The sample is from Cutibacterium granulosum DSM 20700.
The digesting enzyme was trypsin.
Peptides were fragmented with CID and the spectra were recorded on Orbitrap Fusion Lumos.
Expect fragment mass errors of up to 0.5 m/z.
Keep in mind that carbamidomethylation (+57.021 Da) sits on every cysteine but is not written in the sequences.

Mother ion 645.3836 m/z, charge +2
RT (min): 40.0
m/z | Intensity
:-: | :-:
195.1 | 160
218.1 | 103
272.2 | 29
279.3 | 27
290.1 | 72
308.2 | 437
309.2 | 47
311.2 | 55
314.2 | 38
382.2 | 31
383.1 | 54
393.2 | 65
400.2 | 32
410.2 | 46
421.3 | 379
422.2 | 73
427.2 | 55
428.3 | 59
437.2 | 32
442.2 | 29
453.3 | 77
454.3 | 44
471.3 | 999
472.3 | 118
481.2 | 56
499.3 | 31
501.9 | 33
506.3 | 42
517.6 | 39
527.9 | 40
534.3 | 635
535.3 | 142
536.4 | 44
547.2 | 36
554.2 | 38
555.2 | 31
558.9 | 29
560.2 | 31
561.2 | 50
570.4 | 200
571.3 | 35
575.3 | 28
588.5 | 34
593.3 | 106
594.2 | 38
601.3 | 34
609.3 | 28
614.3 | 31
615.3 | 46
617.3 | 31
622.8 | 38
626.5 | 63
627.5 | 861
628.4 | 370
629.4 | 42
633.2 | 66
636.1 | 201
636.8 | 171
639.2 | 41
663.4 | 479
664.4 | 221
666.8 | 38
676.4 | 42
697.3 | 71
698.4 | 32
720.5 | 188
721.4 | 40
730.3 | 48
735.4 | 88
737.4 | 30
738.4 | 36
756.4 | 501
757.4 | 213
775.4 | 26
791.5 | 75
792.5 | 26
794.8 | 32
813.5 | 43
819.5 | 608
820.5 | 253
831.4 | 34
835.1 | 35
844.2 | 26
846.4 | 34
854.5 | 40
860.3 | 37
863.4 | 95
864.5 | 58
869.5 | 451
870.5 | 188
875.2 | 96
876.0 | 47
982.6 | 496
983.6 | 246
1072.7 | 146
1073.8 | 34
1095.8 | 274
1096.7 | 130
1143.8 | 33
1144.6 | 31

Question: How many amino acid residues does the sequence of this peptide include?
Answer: A total of 13 residues.

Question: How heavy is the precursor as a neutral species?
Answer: Subtract 1.00728 from the m/z and multiply the result by 2: 1288.753 Da.

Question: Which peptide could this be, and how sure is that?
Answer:
1. GHILLEGVPGVAK, 99%

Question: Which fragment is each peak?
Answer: 218.1 (y_2) | 471.3 (y_5) | 570.4 (y_6) | 627.5 (y_7) | 756.4 (y_8) | 869.5 (y_9) | 982.6 (y_10) | 1095.8 (y_11) | 195.1 (b_2) | 308.2 (b_3) | 421.3 (b_4) | 534.3 (b_5) | 663.4 (b_6) | 720.5 (b_7) | 819.5 (b_8) | 1072.7 (b_11) | 1143.8 (b_12) | 453.3 (y_5-H2O) | 290.1 (b_3-H2O) | 393.2 (a_4) | 506.3 (a_5) | 791.5 (a_8) | 422.2 (b_4 isotope) | 472.3 (y_5 isotope) | 535.3 (b_5 isotope) | 571.3 (y_6 isotope) | 628.4 (y_7 isotope) | 664.4 (b_6 isotope) | 721.4 (b_7 isotope) | 757.4 (y_8 isotope) | 820.5 (b_8 isotope) | 870.5 (y_9 isotope) | 983.6 (y_10 isotope) | 1073.8 (b_11 isotope) | 1096.7 (y_11 isotope)